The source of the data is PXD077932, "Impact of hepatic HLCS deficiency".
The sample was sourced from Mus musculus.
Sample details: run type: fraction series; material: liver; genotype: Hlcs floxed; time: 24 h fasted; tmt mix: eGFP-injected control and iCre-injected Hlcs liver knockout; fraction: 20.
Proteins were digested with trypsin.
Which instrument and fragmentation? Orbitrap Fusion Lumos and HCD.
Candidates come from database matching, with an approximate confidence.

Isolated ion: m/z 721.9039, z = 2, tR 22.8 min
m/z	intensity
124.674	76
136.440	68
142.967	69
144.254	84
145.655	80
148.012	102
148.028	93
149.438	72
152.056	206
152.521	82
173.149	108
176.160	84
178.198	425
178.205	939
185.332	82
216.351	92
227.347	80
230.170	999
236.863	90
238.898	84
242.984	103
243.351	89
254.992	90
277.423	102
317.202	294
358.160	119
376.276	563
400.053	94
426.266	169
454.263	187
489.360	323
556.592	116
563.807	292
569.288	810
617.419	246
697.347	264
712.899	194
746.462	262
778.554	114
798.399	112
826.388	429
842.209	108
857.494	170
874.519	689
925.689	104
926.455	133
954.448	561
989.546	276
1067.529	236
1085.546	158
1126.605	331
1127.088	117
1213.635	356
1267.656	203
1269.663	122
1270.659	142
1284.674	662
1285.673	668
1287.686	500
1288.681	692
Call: [TMT6plex]-SHDQEQLK[TMT6plex] (firm)
Mass error: +0.1 ppm
Cleavages seen: 7 of 7
Organism: Mus musculus
Order not fixed by the main ion series: none
Annotated peaks: 230.170 = cleaved tag | 317.202 = b1 | 376.276 = y1 | 426.266 = a2 | 454.263 = b2 | 489.360 = y2 | 563.807 = y7++ | 569.288 = b3 | 617.419 = y3 | 697.347 = b4 | 712.899 = precursor-H2O++ | 746.462 = y4 | 798.399 = a5 | 826.388 = b5 | 857.494 = y5-NH3 | 874.519 = y5 | 926.455 = a6 | 954.448 = b6 | 989.546 = y6 | 1067.529 = b7 | 1126.605 = y7